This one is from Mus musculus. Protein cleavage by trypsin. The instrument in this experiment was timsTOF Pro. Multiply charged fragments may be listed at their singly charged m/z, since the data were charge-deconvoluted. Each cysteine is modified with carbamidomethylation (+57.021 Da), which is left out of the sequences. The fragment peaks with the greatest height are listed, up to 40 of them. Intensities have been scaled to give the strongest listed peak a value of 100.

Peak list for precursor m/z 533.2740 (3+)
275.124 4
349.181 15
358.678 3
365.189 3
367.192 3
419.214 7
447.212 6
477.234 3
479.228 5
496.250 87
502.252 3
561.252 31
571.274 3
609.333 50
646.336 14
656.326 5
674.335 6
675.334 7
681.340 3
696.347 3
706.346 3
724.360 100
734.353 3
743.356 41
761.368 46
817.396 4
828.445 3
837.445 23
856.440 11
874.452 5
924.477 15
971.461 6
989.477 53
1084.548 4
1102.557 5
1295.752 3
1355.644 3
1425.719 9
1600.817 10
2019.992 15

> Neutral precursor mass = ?
Take the m/z, subtract 1.00728, multiply what remains by 3, and you get 1596.800 Da.

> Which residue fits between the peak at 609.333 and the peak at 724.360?
Taking the difference yields 115.027, in agreement with aspartate (D), residue mass 115.027.

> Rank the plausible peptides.
1. ATHHNLSLDIFSSR (0.99)

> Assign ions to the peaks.
349.181,y3
496.250,y4
609.333,y5
724.360,y6
837.445,y7
924.477,y8
1425.719,y12
447.212,b4
561.252,b5
674.335,b6
761.368,b7
874.452,b8
989.477,b9
1102.557,b10
479.228,y4-NH3
706.346,y6-H2O
656.326,b6-H2O
743.356,b7-H2O
856.440,b8-H2O
971.461,b9-H2O
1084.548,b10-H2O
419.214,a4
646.336,a6
275.124,int. HH
502.252,int. HHNL

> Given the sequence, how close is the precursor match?
Since the calculated m/z is 533.2742, the error works out to -0.4 ppm.

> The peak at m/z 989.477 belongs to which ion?
Assignment for m/z 989.477: b9, i.e. the first 9 residues (ATHHNLSLD), charge 1+.